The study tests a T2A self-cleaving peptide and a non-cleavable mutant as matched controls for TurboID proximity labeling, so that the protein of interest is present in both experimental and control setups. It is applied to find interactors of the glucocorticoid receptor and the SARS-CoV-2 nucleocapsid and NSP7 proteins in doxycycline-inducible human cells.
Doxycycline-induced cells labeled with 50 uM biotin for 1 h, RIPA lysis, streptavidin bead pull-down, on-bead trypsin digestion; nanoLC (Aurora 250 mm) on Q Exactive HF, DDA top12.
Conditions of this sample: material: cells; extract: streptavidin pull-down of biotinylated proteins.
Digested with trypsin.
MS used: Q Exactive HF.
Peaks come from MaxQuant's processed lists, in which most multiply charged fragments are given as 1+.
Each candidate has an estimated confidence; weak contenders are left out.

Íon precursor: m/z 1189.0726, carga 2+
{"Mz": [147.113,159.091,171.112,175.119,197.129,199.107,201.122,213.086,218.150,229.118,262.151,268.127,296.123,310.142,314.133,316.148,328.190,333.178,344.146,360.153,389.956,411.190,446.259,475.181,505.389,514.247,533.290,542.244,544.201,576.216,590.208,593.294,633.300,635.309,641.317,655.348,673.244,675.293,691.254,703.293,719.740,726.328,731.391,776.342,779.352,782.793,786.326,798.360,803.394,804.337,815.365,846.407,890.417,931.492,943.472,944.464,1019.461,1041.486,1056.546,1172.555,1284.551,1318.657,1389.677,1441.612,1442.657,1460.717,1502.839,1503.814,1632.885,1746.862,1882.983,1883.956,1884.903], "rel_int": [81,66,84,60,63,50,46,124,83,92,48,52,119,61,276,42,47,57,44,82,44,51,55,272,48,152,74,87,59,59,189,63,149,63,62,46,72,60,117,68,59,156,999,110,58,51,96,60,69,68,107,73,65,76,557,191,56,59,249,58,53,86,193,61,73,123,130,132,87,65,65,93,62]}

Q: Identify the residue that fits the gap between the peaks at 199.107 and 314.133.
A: Delta = 115.026; match: aspartate (D) (residue mass 115.027).

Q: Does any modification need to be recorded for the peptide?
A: The answer is no.

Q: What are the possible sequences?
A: TPDFDDLLAAFDIPDPTSLDAK, probability 99%

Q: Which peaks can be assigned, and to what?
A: y1 (147.113), a2 (171.112), b2 (199.107), y2-NH3 (201.122), int. PD (213.086), y2 (218.150), int. DL (229.118), b3-H2O (296.123), b3 (314.133), y3-NH3 (316.148), y3 (333.178), int. DDL (344.146), int. PDF (360.153), y4 (446.259), int. PDFD (475.181), int. PTSLD (514.247), y5 (533.290), int. PDFDD (590.208), b6-H2O (673.244), b6 (691.254), int. PDFDDL (703.293), y7 (731.391), a7 (776.342), b7-H2O (786.326), b7 (804.337), y8 (846.407), y9 (943.472), b10-H2O (1041.486), y10 (1056.546), y12 (1318.657), y13 (1389.677), y14 (1460.717)

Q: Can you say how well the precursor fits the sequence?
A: That is an error of -2.8 ppm, since the calculated m/z is 1189.0759.

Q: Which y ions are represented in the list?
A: y1, y2, y3, y4, y5, y7, y8, y9, y10, y12, y13 and y14.

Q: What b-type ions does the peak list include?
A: b2, b3, b6 and b7.